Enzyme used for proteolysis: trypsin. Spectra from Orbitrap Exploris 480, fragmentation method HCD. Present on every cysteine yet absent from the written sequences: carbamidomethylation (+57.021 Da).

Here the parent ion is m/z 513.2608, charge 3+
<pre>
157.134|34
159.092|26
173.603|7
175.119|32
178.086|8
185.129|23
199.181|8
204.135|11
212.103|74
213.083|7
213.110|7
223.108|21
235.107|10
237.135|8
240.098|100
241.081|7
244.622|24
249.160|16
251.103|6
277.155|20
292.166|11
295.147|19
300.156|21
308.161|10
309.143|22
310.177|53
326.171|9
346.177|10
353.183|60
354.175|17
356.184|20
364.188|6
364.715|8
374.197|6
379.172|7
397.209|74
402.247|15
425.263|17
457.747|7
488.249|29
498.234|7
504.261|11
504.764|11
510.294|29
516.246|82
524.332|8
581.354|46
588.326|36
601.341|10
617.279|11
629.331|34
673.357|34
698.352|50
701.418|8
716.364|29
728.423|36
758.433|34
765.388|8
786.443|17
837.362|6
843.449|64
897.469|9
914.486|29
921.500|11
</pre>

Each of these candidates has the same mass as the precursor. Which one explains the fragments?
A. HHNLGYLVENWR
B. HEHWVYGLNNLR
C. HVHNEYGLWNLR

HVHNEYGLWNLR, choice C. Count of matched b and y ions: 1 for A, 2 for B and 11 for C.

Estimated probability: 99%
Fragment annotation: 175.119: y1+; 402.247: y3+; 588.326: y4+; 758.433: y6+; 921.500: y7+; 237.135: b2+; 374.197: b3+; 244.622: b4++; 617.279: b5+; 309.143: b5++; 837.362: b7+; 356.184: b3-H2O+; 159.092: imm W